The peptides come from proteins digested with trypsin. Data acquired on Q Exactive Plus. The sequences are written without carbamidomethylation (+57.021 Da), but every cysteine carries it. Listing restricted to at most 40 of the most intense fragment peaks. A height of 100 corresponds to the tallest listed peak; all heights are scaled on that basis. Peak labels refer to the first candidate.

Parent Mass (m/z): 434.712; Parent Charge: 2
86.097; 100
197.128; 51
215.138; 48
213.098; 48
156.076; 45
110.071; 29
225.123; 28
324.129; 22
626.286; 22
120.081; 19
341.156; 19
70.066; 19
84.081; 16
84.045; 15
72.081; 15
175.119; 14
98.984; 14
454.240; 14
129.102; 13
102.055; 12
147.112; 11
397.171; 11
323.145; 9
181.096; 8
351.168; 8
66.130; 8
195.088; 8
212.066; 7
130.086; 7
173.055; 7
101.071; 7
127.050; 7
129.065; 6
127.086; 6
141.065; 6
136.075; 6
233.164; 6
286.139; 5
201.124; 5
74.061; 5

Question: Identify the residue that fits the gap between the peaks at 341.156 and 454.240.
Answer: The separation is 113.084, consistent with leucine or isoleucine (L/I) at residue mass 113.084.

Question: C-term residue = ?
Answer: That is histidine (H).

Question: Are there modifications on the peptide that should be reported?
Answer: None.

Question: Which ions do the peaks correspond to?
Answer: 86.097 L/I immonium, 215.138 a2, 213.098 y2, 156.076 y1, 110.071 H immonium, 225.123 b2-H2O, 324.129 y3-NH3, 626.286 y6, 341.156 y3, 84.045 E-H2O immonium, 454.240 y4, 102.055 a1, 397.171 b4-H2O, 323.145 y3-H2O, 195.088 y2-H2O, 173.055 int(GD), 101.071 Q immonium, 286.139 int(LGD)

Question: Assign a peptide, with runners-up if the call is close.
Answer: ELGDIQGH (near certain)

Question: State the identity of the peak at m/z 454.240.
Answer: What appears at m/z 454.240 is y4, namely the last 4 residues (IQGH), charge 1+.